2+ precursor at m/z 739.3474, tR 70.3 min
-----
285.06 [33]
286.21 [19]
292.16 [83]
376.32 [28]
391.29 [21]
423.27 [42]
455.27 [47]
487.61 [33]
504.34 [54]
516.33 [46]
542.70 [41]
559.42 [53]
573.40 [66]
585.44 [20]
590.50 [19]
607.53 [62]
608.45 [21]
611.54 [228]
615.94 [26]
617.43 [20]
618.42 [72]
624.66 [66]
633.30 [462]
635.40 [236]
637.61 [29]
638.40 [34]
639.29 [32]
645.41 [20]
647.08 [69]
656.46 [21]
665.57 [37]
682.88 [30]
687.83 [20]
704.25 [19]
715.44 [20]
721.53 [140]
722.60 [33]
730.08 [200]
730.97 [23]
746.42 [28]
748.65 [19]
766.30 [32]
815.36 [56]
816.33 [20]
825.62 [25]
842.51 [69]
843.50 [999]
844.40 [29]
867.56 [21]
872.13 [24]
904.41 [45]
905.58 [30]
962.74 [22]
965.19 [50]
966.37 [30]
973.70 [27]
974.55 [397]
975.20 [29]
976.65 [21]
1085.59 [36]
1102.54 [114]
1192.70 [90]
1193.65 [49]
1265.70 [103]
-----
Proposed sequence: LVYQMPTEDESR[Label:13C(6)15N(4)]
Conf.: near certain
Could also be: nothing close
Modified residues: a heavy SILAC label on R12
Formula: C56[13C]6H98N12[15N]4O23S
Theoretical neutral mass: 1476.6794 Da
Precursor mass error: +0.6 ppm
Explained intensity: 59%
Measured neutral mass: 1476.680 Da
Residues whose order the peaks leave open: D9-R12
Fragment annotation: [(516.33, "y4"), (645.41, "y5"), (746.42, "y6"), (843.50, "y7"), (974.55, "y8"), (1102.54, "y9"), (1265.70, "y10"), (633.30, "y10^2"), (682.88, "y11^2"), (376.32, "b3"), (504.34, "b4"), (635.40, "b5"), (1085.59, "y9-NH3"), (617.43, "b5-H2O"), (618.42, "b5-NH3"), (715.44, "b6-NH3"), (730.08, "p-H2O^2"), (844.40, "y7+i")]

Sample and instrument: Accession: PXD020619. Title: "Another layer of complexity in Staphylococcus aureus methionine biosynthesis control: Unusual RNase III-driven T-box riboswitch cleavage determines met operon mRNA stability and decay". The biological material was derived from Staphylococcus aureus subsp. aureus str. Newman. Digestion: trypsin. Dissociation method: CID. The fragment scans are low resolution (about ±0.5 m/z).